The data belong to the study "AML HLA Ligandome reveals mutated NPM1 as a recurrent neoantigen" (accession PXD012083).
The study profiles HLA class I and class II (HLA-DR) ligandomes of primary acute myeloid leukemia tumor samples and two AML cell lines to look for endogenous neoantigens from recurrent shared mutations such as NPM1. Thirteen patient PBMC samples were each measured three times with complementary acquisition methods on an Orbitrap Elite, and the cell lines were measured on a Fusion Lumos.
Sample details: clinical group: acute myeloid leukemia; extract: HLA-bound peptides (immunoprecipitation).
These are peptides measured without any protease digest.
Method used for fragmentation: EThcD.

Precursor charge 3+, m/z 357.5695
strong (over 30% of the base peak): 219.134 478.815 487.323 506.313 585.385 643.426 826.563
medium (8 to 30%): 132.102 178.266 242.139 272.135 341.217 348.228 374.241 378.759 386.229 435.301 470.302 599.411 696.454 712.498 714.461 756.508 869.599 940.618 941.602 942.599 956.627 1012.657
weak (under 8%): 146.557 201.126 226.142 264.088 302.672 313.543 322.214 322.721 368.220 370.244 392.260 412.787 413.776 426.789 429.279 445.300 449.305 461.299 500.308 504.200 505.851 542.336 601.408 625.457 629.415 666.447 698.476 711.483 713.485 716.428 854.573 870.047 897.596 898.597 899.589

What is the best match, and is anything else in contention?
1) LDKIRLISL	almost certain

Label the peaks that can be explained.
- 132.102: y1
- 201.126: a2
- 219.134: y2
- 322.214: c5(2+)
- 370.244: b6(2+)
- 374.241: c3
- 378.759: c6(2+)
- 412.787: y7-H2O(2+)
- 426.789: b7(2+)
- 429.279: z4
- 435.301: c7(2+)
- 445.300: y4
- 461.299: b8-H2O(2+)
- 470.302: b4
- 478.815: c8(2+)
- 487.323: c4
- 585.385: z5
- 601.408: y5
- 643.426: c5
- 698.476: z6
- 756.508: c6
- 826.563: z7
- 869.599: c7
- 941.602: z8
- 942.599: z8+H
- 956.627: c8

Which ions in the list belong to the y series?
y1, y2, y4 and y5.

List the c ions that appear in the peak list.
c3, c4, c5, c6, c7 and c8.